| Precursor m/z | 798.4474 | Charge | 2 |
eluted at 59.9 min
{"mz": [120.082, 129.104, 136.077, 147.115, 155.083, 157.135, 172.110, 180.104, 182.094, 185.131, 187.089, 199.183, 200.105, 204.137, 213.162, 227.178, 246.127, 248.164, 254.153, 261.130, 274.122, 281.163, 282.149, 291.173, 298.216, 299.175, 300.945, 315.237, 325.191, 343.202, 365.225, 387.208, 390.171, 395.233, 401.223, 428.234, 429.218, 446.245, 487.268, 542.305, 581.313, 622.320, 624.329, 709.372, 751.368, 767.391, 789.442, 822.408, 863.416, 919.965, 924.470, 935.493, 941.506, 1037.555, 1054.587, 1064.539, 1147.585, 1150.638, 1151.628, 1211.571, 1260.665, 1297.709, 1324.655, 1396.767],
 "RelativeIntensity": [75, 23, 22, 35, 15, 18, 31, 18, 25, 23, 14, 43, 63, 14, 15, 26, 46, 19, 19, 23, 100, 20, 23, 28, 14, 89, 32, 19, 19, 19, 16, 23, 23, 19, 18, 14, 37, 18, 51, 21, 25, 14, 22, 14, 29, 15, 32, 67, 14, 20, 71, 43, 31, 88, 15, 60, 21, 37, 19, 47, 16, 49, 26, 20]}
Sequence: QAVFIISQQWFTK
Confidence: 90%
Modifications: none | Molecular formula: C77H114N18O19 | Explained intensity: 47% | Bonds covered: 10 of 12 | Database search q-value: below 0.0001 | Measured neutral mass: 1594.880 Da
Assigned peaks: 147.115 [y_1]; 248.164 [y_2]; 395.233 [y_3]; 581.313 [y_4]; 709.372 [y_5]; 924.470 [y_7]; 1037.555 [y_8]; 1150.638 [y_9]; 1297.709 [y_10]; 1396.767 [y_11]; 200.105 [b_2]; 299.175 [b_3]; 446.245 [b_4]; 129.104 [y_1-H2O]; 182.094 [b_2-H2O]; 281.163 [b_3-H2O]; 282.149 [b_3-NH3]; 428.234 [b_4-H2O]; 429.218 [b_4-NH3]; 542.305 [b_5-NH3]; 172.110 [a_2]; 789.442 [prec-H2O++]; 199.183 [int. II-CO]; 227.178 [int. II]; 120.082 [immonium F]
Further peaks fit a co-eluting peptide: SWLM[+15.9949]ELAEEQFAK (2+), giving 274.122 [b_2]; 365.225 [y_3]; 387.208 [b_3]; 751.368 [y_6]; 822.408 [y_7]; 935.493 [y_8]; 1064.539 [y_9]; 1211.571 [y_10]; 1324.655 [y_11]

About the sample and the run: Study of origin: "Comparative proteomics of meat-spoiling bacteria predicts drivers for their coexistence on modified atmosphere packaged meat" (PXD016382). Sample details: material: bacterial cells; medium: meat simulation medium; time: exponential growth phase. The proteins were cleaved with trypsin. Mass spectrometer Q Exactive HF-X, fragmentation HCD.